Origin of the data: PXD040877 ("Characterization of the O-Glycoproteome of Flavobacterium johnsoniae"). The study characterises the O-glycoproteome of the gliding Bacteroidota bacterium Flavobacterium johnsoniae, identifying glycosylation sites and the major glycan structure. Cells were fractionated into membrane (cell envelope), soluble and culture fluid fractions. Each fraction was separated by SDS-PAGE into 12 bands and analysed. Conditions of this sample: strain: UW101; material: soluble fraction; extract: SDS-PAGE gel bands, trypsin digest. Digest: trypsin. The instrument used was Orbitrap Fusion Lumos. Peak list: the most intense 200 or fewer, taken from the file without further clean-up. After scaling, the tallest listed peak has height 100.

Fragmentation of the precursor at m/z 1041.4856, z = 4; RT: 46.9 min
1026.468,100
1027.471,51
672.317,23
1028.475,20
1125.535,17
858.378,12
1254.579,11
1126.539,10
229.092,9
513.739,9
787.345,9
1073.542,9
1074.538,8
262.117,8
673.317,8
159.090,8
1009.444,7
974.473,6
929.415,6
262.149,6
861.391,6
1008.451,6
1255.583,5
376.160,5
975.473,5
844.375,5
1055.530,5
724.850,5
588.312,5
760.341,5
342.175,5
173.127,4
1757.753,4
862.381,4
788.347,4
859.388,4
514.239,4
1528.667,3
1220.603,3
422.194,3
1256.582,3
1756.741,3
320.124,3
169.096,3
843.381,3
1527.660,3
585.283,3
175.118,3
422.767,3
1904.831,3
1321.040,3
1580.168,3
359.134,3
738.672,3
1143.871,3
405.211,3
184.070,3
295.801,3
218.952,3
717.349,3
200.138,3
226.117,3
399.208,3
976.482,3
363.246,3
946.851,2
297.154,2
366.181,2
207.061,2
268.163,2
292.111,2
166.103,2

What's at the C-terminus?
The residue is arginine (R).

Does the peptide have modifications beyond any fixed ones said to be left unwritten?
No modification to report.

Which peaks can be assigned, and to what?
175.118 y_1 +R, 262.149 y_2 +S, 399.208 y_3 +H, 585.283 y_4 +W, 672.317 y_5 +S, 787.345 y_6 +D, 858.378 y_7 +A, 929.415 y_8 +A, 1026.468 y_9 +P, 513.739 y_9++, 1125.535 y_10 +V, 1254.579 y_11 +E, 1756.741 y_15, 760.341 b_7, 861.391 b_8 +T, 974.473 b_9 +I, 1073.542 b_10 +V, 1220.603 b_11 +F, 724.850 b_13++ +NN, 1008.451 y_9-H2O, 1009.444 y_9-NH3, 226.117 b_2-H2O, 843.381 b_8-H2O, 422.194 b_8-H2O++, 1055.530 b_10-H2O, 169.096 internal PA, 229.092 internal NN, 262.117 internal FN, 268.163 internal VPA, 342.175 internal NNL, 376.160 internal FNN, 159.090 imm W, 514.239 y_9++ iso1, 673.317 y_5 iso1, 788.347 y_6 iso1, 859.388 y_7 iso1, 975.473 b_9 iso1, 976.482 b_9 iso2, 1027.471 y_9 iso1, 1028.475 y_9 iso2, 1074.538 b_10 iso1, 1126.539 y_10 iso1, 1255.583 y_11 iso1, 1256.582 y_11 iso2, 1757.753 y_15 iso1

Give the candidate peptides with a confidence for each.
- DKSVSENTIVFNNLVNNIEEFNDSWEVPAADSWHSR	99%

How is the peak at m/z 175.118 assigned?
The ion y_1 gives the peak at m/z 175.118; it corresponds to the last residue (R), charge 1+.